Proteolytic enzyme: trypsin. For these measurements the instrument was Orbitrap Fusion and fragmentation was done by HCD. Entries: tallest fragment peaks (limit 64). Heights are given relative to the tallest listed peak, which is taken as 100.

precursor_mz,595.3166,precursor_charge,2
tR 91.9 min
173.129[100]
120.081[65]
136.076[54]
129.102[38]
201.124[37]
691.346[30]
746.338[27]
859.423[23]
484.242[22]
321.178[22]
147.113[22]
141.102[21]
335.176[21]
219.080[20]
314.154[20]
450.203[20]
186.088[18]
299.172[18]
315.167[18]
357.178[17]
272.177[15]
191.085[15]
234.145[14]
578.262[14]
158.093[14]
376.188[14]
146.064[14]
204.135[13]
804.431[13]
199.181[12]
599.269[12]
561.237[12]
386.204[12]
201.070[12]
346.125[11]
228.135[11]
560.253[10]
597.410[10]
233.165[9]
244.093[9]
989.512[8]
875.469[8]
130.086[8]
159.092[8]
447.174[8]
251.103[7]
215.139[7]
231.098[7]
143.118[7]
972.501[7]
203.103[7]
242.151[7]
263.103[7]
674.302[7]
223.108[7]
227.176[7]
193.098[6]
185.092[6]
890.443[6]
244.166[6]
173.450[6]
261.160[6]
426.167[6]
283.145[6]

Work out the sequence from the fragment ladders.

With m/z 595.3166 and charge 2+, the precursor has a neutral mass of 1188.619 Da.

y ions: C-terminus first, starting mass water plus a proton (19.018):
y1 147.113: +128.095 = K
y2 204.135: +57.022 = G
y3 335.176: +131.041 = M
y4 450.203: +115.027 = D
y5 578.262: +128.059 = Q
y6 691.346: +113.084 = L/I
y7 804.431: +113.085 = L/I
y8 875.469: +71.038 = A
y9 989.512: +114.043 = N
Whole peptide (MH+) minus the last y ion: 200.11 = a gap (could be L/I + S, or T + V, in either order)

b-ion series, N-terminus onward, starting at 1.007 (a proton):
b2 201.124: +200.117 = a gap (could be L/I + S, or T + V, in either order)
b3 315.167: +114.043 = N
b4 386.204: +71.037 = A

That gives <200.117>NALLQDMGK; these steps do not settle the rest. Mass does not tell L from I, so L stands for either.

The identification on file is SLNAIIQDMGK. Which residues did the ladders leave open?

200.117 Da is SL, whose residues add up to 200.116.
Peptide mass: 1188.617 Da (calculated).

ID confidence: 0.99
Interpreted peaks:
a(2): 173.129
y(1)-H2O: 129.102
b(2): 201.124
y(6): 691.346
y(1): 147.113
y(3): 335.176
y(4): 450.203
internal LNA: 299.172
b(3): 315.167
internal IQD: 357.178
y(5): 578.262
y(2): 204.135
y(7): 804.431
y(5)-NH3: 561.237
b(4): 386.204
y(5)-H2O: 560.253
y(9): 989.512
y(8): 875.469
y(1)-NH3: 130.086